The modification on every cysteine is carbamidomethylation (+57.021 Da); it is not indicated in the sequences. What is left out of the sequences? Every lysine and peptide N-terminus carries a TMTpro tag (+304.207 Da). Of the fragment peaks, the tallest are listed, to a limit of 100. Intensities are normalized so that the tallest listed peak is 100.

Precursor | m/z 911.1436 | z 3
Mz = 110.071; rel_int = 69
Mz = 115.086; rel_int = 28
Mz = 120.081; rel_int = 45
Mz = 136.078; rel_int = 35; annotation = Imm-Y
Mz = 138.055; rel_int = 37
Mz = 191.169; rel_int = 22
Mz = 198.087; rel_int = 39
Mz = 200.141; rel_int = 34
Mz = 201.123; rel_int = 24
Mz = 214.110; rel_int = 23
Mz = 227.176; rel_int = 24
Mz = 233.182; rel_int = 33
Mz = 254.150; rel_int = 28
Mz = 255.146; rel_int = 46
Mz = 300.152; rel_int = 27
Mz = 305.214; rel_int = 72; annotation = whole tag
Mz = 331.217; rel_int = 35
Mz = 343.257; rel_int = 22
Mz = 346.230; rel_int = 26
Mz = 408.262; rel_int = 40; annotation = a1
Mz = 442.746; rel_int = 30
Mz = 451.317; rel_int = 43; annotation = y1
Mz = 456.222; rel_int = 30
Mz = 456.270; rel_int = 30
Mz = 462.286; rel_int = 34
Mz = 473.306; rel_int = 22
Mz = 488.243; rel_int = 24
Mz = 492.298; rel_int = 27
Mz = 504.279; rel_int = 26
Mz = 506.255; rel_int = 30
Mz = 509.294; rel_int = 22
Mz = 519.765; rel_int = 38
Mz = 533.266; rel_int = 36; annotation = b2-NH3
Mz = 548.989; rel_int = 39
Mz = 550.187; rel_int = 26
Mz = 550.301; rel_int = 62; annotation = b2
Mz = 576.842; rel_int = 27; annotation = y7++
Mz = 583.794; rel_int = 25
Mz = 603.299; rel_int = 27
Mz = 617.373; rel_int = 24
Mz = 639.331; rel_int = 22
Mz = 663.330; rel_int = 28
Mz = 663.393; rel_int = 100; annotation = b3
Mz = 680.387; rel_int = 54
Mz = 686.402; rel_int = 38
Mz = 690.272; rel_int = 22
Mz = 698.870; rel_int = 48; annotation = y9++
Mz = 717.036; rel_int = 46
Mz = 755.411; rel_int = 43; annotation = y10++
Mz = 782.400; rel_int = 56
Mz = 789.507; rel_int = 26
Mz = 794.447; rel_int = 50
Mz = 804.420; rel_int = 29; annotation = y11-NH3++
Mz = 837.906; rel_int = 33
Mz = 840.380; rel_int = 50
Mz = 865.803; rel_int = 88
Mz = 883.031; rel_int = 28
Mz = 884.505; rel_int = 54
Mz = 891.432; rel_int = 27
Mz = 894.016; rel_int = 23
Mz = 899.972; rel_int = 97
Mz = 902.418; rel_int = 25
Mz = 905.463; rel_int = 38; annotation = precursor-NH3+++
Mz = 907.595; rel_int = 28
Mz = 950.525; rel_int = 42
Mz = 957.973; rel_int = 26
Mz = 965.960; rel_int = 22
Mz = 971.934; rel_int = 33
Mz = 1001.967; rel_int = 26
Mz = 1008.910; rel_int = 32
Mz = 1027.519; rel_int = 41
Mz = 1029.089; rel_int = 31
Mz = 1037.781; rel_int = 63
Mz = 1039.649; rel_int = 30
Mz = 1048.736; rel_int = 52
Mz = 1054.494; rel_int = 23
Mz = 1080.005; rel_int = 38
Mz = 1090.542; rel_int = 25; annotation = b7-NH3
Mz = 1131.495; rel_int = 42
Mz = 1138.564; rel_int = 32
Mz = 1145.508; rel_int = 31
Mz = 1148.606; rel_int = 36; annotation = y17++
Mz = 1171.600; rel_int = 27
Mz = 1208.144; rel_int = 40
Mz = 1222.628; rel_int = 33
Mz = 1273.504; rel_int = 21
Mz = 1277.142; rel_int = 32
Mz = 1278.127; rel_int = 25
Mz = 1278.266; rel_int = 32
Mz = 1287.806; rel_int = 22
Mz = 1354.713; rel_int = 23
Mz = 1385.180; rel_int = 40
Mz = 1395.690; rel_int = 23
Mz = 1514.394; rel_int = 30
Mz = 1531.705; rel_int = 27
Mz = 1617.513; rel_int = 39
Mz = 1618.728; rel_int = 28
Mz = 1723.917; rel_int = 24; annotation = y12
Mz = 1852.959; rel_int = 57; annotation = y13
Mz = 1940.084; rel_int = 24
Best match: MNLSEEVDLEDYVARPDK, 98%
Modifications: only the fixed ones
Precursor error: +2.1 ppm
Explained intensity: 20%
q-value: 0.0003
Protein match: 26S proteasome regulatory subunit 6B (PSMC4, P43686)
Protein positions: 352-369
Species: Homo sapiens
Order taken from the database: S4-E5, V7-D8, E10-D11, Y12-D17

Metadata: Sample source (organism): Homo sapiens. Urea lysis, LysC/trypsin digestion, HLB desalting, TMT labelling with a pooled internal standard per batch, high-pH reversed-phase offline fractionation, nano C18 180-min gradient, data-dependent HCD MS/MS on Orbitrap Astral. Recorded for this sample: run type: fraction series; material: spinal cord tissue; extract: high-pH reversed-phase peptide fraction; fraction: 62. enzyme=trypsin. Instrument: Orbitrap Astral, HCD.